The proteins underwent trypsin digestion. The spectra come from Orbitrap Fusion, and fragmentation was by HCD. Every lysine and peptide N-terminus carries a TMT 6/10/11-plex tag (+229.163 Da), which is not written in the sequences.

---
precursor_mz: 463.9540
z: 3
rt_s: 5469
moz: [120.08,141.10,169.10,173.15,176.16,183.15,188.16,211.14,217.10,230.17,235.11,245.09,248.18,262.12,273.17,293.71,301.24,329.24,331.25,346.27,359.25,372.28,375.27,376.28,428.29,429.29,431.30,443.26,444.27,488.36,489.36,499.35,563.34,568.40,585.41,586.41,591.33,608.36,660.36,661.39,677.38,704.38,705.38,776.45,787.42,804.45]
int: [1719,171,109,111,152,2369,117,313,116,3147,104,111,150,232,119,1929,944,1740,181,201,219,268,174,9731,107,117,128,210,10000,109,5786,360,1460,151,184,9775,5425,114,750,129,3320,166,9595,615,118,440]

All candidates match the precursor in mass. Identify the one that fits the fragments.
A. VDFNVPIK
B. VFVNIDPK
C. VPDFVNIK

Select A (VDFNVPIK).

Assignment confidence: 99%
Explained peaks: {"imm. F": 120.08, "int PI-CO": 183.15, "int PI": 211.14, "cleaved tag": 230.17, "int FN": 262.12, "y3²⁺": 293.71, "a1": 301.24, "b1": 329.24, "y1-NH3": 359.25, "y1": 376.28, "b2": 444.27, "y2": 489.36, "a3": 563.34, "y3-H2O": 568.40, "y3": 586.41, "b3": 591.33, "a4": 677.38, "b4": 705.38, "a5": 776.45, "b5-NH3": 787.42, "b5": 804.45}